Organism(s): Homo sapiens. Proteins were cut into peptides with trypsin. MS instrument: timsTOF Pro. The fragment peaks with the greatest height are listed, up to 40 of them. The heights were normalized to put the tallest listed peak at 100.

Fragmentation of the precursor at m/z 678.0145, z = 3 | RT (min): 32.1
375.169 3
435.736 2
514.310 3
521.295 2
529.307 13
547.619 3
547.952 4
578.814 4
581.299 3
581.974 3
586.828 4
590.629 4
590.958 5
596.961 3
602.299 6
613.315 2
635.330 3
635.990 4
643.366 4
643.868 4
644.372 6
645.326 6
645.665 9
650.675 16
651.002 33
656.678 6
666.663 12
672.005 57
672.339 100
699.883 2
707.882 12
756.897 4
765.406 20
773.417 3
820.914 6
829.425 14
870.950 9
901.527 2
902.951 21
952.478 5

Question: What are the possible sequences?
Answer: QVM(+15.99)QDELDRKEEQVLR
Conf.: 99%

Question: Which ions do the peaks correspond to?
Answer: y_5 = 644.37, y_6 = 773.42, y_7 = 901.53, y_8++ = 529.31, y_9++ = 586.83, y_10++ = 643.37, y_11++ = 707.88, y_12++ = 765.41, y_13++ = 829.43, y_14++ = 902.95, y_14+++ = 602.30, y_15++ = 952.48, b_3 = 375.17, y_12-NH3++ = 756.90, y_13-NH3++ = 820.91, y_14-CH4SO++ = 870.95, precursor-CH4SO+++ = 656.68, precursor-H2O+++ = 672.01, precursor-NH3+++ = 672.34, y_10++ 13C = 643.87